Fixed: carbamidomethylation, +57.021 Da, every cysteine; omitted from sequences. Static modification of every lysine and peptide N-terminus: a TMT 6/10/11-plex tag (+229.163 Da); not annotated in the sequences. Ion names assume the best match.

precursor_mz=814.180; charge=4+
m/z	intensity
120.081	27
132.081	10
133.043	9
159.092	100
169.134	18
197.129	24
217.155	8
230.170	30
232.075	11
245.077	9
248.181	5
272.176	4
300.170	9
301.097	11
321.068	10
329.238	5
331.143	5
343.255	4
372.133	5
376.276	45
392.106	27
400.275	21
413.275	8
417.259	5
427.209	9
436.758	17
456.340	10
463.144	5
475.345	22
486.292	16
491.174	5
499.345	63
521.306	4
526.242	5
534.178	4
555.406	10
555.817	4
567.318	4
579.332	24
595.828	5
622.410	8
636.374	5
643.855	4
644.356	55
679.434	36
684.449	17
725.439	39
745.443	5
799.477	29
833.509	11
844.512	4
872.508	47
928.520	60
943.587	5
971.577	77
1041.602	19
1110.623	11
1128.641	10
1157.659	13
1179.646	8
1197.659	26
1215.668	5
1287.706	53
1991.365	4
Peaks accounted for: y1 +K = 376.276 | y2 +V = 475.345 | y3 +F = 622.410 | y4 +G = 679.434 | b1 +V = 329.238 | b2 +A = 400.275 | b3 +V = 499.345 | b5 +PE = 725.439 | b6 +F = 872.508 | b7 +V = 971.577 | b8 +W = 1157.659 | y6-CH4SO = 833.509 | y11-CH4SO = 1287.706 | a6 = 844.512 | a7 = 943.587 | int VP-CO = 169.134 | int VP = 197.129 | int AC = 232.075 | int WL-CO = 272.176 | int WL = 300.170 | int CC = 321.068 | int CAV = 331.143 | int ACC = 392.106 | int AACC = 463.144 | int CCAV = 491.174 | int PGGGWA = 526.242 | imm(F) = 120.081 | imm(C(cam)) = 133.043 | imm(W) = 159.092 | tag ion = 230.170
Putative peptide: VAVPEFVWLAACCAVPGGGWAM[Oxidation]GFVK (very likely, 90%)
Elemental formula: C146[13C]8H231N33[15N]2O36S3
Calculated monoisotopic mass: 3252.6692 Da
Share of listed intensity explained: 63%
Cleavages seen: 11 of 25
Protein: Endonuclease domain-containing 1 protein (ENDOD1, O94919)
Organism: Homo sapiens
Neutral mass: 3252.691 Da

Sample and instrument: The sample analysed here came from Homo sapiens. Experimental condition: material: lung tissue; clinical group: never-smoker lung adenocarcinoma without EGFR or ALK alteration; extract: tryptic peptides, high-pH reversed-phase fraction, global proteome; fraction: 6. The peptides result from digestion with trypsin. Note that the data were acquired on Q Exactive with HCD fragmentation.